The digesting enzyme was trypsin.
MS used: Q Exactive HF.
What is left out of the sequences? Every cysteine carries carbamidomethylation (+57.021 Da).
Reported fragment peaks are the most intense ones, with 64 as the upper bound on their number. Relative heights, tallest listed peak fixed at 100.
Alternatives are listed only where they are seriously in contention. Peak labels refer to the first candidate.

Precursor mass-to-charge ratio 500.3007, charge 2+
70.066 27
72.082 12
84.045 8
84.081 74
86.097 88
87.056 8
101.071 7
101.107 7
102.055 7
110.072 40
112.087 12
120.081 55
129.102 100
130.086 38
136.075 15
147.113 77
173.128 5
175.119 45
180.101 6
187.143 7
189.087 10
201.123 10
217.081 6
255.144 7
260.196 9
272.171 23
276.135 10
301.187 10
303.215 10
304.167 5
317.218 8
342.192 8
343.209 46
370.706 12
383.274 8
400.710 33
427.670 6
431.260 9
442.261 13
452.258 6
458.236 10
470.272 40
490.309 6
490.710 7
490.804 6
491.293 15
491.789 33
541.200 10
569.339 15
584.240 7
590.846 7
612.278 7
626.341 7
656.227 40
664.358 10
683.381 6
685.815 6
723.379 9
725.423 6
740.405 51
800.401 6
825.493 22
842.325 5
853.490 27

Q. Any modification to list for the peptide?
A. No reportable modification.

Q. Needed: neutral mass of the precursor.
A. Mass (neutral) 998.587 Da, computed as (m/z − 1.00728) × 2.

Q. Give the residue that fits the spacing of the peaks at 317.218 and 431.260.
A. Gap: 114.042 | Match: asparagine (N) | Residue mass: 114.043

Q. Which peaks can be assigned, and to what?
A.
  84.045 imm E-H2O
  84.081 imm K-NH3
  86.097 imm L/I
  87.056 imm N
  101.107 imm K
  102.055 imm E
  112.087 imm R-NH3
  129.102 y1-H2O
  130.086 y1-NH3
  147.113 y1
  260.196 y2
  317.218 y3
  342.192 b6++
  370.706 b7++
  383.274 b3
  431.260 y4
  491.293 precursor-H2O++
  491.789 precursor-NH3++
  569.339 b5
  683.381 b6
  723.379 b7-NH3
  740.405 b7
  825.493 a8
  853.490 b8

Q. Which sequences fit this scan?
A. RLIGENGLK
Conf.: firm
Not ruled out: n/a

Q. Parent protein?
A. Methionine aminopeptidase 2 (100117535, A0A7M7G2S0), residues 201 to 209.

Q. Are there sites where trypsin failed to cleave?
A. Missed cleavage count: 1; located after R1.

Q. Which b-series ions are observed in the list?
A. b3, b5, b6, b7 and b8.